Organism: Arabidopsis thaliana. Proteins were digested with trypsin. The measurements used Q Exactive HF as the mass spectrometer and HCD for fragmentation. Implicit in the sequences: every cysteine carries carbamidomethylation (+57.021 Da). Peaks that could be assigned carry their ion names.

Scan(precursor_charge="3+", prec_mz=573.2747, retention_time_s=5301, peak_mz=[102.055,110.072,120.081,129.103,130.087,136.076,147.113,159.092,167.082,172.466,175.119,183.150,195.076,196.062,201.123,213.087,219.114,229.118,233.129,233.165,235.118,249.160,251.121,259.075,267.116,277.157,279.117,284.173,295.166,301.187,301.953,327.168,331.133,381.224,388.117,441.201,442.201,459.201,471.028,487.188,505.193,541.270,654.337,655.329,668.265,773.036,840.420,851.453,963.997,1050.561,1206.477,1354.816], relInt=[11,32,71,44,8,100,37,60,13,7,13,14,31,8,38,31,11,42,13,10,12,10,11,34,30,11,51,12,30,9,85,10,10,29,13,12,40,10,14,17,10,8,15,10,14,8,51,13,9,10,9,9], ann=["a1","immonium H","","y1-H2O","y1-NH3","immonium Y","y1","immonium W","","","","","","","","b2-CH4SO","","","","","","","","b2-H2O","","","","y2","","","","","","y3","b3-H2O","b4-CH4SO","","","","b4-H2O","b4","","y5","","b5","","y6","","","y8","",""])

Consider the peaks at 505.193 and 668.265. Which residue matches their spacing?
The difference is 163.072, which corresponds to tyrosine (Y), residue mass 163.063.

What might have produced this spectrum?
EM(ox)EVYPIWLCPHK 0.99

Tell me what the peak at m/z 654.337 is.
The peak at m/z 654.337 comes from y5, that is, the last 5 residues (LCPHK), charge 1+.

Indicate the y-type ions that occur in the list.
y1, y2, y3, y5, y6 and y8.

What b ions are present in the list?
b4 and b5.

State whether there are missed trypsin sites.
None present.